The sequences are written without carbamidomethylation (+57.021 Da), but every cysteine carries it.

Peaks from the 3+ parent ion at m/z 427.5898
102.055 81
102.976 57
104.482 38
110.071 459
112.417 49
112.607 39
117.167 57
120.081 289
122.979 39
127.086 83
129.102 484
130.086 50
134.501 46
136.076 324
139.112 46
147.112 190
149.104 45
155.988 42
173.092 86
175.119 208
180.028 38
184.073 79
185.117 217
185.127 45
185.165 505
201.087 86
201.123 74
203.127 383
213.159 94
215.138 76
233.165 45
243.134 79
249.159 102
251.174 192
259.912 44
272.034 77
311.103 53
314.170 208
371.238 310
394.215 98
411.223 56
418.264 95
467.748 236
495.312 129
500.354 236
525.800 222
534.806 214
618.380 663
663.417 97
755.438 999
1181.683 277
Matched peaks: {"y6": 755.438, "y5": 618.380, "a2": 185.165, "y1-H2O": 129.102, "imm(H)": 110.071, "y10": 1181.683, "y9-H2O^2": 525.800, "y9^2": 534.806, "int. LEA": 314.170, "y1": 147.112, "y3": 418.264, "b2": 213.159, "int. EA-CO": 173.092, "int. EA": 201.087, "imm(E)": 102.055, "int. LE": 243.134, "int. LE-CO": 215.138, "y3-NH3^2": 201.123, "y1-NH3": 130.086, "int. AL": 185.127}
Top candidate: VLEALHSIK[+42.0106]TK (prob. 99%)
Elemental formula: C58H101N15O17 | Theoretical neutral mass: 1279.7500 Da | Matched intensity: 57% | Bonds covered: 6 of 10 | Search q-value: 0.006 | Protein: Carbonic anhydrase 2 (Ca2, P00920) | Taxon: Mus musculus | Order not shown by the fragments: E3-L5, S7-I8, K9-T10

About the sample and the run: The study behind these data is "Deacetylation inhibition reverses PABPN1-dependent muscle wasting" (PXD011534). The material is from Mus musculus. Conditions of this sample: genotype: PABPN1 knockdown (shRNA); extract: acetyl-lysine peptide enrichment. The proteins had been digested by trypsin. Recorded on Q Exactive.